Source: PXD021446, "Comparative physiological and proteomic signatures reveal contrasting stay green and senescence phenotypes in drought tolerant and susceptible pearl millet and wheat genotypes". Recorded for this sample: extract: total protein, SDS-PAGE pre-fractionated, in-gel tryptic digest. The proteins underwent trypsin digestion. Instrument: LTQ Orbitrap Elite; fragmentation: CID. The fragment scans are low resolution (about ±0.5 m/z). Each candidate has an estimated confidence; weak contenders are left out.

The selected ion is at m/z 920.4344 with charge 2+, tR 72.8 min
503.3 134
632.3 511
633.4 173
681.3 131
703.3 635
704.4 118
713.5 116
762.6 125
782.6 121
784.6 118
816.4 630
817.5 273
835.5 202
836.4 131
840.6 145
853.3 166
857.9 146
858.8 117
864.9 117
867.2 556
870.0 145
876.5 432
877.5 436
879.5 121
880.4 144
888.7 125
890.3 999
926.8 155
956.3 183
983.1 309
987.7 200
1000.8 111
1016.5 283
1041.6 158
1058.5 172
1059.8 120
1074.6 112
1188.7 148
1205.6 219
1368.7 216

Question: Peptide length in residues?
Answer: 15 residues.

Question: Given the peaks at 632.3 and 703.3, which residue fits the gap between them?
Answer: Observed difference: 71.0. Matching residue: alanine (A). Residue mass: 71.0.

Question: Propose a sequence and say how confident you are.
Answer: EENVYM[+15.9949]AK[+43.0058]LAEQAER
Estimated confidence: 0.90

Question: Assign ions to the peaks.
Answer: y4 503.3; y5 +E 632.3; y6 +A 703.3; y7 +L 816.4; y9 +AK[+43.0058] 1058.5; y10 +M[+15.9949] 1205.6; y11 +Y 1368.7; b7 853.3; y5 M+1 633.4; y6 M+1 704.4; y7 M+1 817.5

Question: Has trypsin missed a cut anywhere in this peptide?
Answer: No site was missed.

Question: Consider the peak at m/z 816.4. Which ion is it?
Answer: m/z 816.4: y7, the last 7 residues (LAEQAER), charge 1+.